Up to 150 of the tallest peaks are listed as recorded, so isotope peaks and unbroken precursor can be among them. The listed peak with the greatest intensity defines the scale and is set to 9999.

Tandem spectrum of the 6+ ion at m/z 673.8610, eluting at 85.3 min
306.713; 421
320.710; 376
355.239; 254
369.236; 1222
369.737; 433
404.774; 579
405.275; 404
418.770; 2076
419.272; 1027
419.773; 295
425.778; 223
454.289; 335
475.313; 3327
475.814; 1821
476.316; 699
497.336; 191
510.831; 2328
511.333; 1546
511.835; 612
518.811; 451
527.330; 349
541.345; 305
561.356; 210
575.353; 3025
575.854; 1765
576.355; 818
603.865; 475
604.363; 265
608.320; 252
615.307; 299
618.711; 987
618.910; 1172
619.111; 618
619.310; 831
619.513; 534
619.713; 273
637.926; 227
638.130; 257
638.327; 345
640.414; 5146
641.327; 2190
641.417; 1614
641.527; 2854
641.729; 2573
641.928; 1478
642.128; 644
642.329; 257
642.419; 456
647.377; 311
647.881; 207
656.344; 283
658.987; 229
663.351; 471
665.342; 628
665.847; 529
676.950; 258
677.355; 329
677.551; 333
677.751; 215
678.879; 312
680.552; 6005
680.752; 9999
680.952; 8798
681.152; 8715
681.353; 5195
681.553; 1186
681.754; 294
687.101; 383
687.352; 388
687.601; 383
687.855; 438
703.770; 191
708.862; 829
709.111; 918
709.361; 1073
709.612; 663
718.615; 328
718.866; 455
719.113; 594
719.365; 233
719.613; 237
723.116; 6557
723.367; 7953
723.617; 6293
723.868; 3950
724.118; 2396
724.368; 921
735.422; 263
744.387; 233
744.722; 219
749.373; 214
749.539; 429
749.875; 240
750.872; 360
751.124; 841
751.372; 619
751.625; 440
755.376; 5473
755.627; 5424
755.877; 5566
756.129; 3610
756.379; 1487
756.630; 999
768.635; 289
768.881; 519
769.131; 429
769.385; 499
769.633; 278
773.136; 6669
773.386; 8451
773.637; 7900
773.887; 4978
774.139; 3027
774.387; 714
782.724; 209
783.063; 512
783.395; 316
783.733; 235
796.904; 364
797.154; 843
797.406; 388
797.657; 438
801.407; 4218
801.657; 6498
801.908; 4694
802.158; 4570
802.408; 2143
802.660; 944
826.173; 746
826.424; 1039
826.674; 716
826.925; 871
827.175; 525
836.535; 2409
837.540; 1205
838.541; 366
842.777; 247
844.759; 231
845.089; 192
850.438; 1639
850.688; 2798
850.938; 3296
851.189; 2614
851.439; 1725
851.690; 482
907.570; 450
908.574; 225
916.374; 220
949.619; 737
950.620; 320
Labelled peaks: y12^2 (678.88), y13^2 (735.42), y20^3 (744.39), y21^3 (782.72), b5 (527.33), b6 (640.41), b6^2 (320.71), b7^2 (369.24), b8 (836.54), b8^2 (418.77), b9 (949.62), b9^2 (475.31), b10^2 (510.83), b11^2 (575.35), b12^2 (603.87), b13^2 (647.38), b7^2 isotope (369.74), b8^2 isotope (419.27), b8^2 2nd isotope (419.77), b9^2 isotope (475.81), b9^2 2nd isotope (476.32), b10^2 isotope (511.33), b10^2 2nd isotope (511.84), b11^2 isotope (575.85), b11^2 2nd isotope (576.36), b12^2 isotope (604.36), b6 isotope (641.42), b13^2 isotope (647.88), y20^3 isotope (744.72), y21^3 isotope (783.06), y21^3 2nd isotope (783.40), y21^3 3rd isotope (783.73), b8 isotope (837.54), b8 2nd isotope (838.54), b9 isotope (950.62)
Shortlist:
1. VTRGLIPVLAEGSARATDSDTTDEILAAAIEHAKRARY	90%
Precursor mass error: -1.7 ppm; Share of listed intensity explained: 16%; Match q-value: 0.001; Source protein: Pyruvate kinase (CHLRE_12g533550v5, A8IVR6); Protein positions: 446-483; Measured neutral mass: 4037.122 Da; Order not shown by the fragments: V1-L5, A14-T17, S19-I25, A27-Y38

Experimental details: Taxonomy: Chlamydomonas reinhardtii. The sample: run type: fraction series; strain: UTEX 90; material: whole-cell native extract; treatment: DSSO crosslinking (0.5 mM, 1 hour); extract: size exclusion chromatography fraction of native extract; fraction: SEC fraction 19. The digesting enzyme was chymotrypsin. Instrument used: Orbitrap Fusion Lumos. Fragmentation used: CID.